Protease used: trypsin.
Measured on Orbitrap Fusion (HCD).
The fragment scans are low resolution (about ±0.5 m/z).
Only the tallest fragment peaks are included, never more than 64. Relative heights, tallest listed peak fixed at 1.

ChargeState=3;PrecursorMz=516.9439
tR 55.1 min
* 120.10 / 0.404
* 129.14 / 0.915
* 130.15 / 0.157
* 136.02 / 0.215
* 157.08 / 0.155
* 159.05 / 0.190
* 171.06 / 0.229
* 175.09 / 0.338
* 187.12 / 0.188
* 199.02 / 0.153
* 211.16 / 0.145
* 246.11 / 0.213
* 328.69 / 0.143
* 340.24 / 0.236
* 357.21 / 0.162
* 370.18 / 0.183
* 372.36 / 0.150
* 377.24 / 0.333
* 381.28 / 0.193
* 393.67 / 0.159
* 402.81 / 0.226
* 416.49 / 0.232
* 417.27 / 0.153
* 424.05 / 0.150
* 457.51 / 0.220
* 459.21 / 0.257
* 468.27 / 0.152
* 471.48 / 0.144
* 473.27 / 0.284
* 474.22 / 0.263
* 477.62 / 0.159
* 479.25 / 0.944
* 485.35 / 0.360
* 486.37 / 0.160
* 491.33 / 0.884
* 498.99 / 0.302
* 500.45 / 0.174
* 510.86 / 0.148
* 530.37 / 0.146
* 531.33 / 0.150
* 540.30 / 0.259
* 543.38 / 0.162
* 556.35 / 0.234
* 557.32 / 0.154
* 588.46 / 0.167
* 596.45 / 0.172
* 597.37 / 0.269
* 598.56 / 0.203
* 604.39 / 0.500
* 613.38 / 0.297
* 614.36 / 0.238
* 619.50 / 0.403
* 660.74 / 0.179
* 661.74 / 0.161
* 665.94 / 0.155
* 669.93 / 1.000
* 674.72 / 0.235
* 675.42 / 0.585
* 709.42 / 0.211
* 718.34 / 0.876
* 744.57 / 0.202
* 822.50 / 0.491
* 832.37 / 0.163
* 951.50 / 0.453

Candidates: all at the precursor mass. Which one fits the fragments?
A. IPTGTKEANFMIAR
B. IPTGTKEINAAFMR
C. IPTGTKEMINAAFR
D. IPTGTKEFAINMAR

IPTGTKEFAINMAR, candidate D. Compare the matched b and y ions: 11 for A, 11 for B, 13 for C and 15 for D.

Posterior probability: 0.99
Fragment matches:
* 120.10 = imm(F)
* 175.09 = y1
* 211.16 = b2
* 246.11 = y2 or y4++
* 377.24 = y3
* 473.27 = b9++ or y4-H2O
* 479.25 = y13+++
* 491.33 = y4
* 540.30 = y9++
* 604.39 = y5
* 619.50 = y11++
* 669.93 = y12++
* 675.42 = y6
* 709.42 = b7-H2O or y13-H2O++
* 718.34 = y13++
* 822.50 = y7
* 951.50 = y8